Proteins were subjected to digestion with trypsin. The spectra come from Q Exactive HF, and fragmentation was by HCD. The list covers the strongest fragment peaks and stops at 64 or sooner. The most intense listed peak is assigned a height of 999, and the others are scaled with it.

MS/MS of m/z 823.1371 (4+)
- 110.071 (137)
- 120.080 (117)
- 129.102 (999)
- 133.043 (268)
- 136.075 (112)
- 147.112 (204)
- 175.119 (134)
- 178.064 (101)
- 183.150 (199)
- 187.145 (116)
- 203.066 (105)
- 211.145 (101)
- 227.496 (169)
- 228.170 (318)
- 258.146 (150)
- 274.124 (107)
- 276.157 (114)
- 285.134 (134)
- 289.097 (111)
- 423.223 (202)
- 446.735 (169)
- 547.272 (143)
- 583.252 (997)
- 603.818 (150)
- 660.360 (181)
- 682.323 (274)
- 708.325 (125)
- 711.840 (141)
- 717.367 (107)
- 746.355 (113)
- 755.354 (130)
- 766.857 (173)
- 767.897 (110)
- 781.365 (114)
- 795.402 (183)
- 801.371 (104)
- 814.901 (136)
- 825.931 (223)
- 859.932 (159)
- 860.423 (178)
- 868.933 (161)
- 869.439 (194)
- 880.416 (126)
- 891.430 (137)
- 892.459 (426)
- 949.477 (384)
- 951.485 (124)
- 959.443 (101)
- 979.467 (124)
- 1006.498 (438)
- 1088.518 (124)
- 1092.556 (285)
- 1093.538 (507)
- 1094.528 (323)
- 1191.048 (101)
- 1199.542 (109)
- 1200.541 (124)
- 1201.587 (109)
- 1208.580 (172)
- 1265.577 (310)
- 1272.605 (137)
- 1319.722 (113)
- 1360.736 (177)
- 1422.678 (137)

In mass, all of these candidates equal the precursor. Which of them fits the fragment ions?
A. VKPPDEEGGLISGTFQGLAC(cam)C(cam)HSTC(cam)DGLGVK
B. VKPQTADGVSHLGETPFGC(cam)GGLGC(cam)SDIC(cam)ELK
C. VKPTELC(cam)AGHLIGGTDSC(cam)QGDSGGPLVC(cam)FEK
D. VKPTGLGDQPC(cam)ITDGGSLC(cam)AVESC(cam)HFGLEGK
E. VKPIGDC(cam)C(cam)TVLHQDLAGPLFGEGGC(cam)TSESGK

The answer is VKPTELC(cam)AGHLIGGTDSC(cam)QGDSGGPLVC(cam)FEK, option C.

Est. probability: 99%
Fragment annotation: 110.071 [Imm-H], 120.080 [Imm-F], 129.102 [y1-H2O], 133.043 [Imm-C(cam)], 147.112 [y1], 203.066 [internal-DS], 211.145 [b2-NH3], 228.170 [b2], 258.146 [y2-H2O], 274.124 [internal-LC(cam)], 276.157 [y2], 289.097 [internal-C(cam)Q], 423.223 [y3], 446.735 [y7++], 547.272 [b10++], 583.252 [y4], 603.818 [b11++], 660.360 [b12++], 682.323 [y5], 746.355 [internal-PLVC(cam)FE], 767.897 [b15++], 795.402 [y6], 859.932 [b17-H2O++], 860.423 [b17-NH3++], 868.933 [b17++], 869.439 [b17++ M+1], 892.459 [y7], 949.477 [y8], 1006.498 [y9], 1093.538 [b10], 1199.542 [b24++], 1265.577 [y12], 1319.722 [b12]